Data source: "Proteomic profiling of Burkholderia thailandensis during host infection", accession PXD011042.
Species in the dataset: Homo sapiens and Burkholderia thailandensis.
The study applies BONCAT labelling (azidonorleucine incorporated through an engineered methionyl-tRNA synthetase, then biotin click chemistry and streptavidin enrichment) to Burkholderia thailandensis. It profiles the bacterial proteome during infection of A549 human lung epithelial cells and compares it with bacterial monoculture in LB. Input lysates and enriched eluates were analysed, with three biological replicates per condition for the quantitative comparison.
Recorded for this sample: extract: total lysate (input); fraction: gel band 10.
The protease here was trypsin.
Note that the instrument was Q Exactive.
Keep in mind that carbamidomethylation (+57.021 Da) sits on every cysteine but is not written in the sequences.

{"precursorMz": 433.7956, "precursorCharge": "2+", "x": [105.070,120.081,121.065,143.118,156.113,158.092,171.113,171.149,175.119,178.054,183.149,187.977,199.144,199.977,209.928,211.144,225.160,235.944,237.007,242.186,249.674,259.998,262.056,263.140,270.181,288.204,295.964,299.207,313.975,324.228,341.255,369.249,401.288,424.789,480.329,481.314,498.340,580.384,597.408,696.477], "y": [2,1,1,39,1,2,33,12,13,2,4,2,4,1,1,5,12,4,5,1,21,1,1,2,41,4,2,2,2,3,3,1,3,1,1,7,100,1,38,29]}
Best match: GLVVPILR 99%
Modifications: none
Theoretical neutral mass: 865.5749 Da
Error: +2.0 ppm
Intensity explained: 90%
Bonds covered: 6 of 7
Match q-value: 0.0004
Protein match: Dihydrolipoyllysine-residue succinyltransferase component of 2-oxoglutarate dehydrogenase complex (sucB, A0AAW9D1H6)
Order not shown by the fragments: G1-L2
Interpreted peaks: a2 = 143.118; y1-NH3 = 158.092; b2 = 171.113; int VV-CO = 171.149; y1 = 175.119; int PI-CO = 183.149; int VV = 199.144; int PI = 211.144; a3 = 242.186; y4 2+ = 249.674; b3 = 270.181; y2 = 288.204; y5 2+ = 299.207; int PIL = 324.228; a4 = 341.255; b4 = 369.249; y3 = 401.288; parent-H2O 2+ = 424.789; y4-H2O = 480.329; y4-NH3 = 481.314; y4 = 498.340; y5-NH3 = 580.384; y5 = 597.408; y6 = 696.477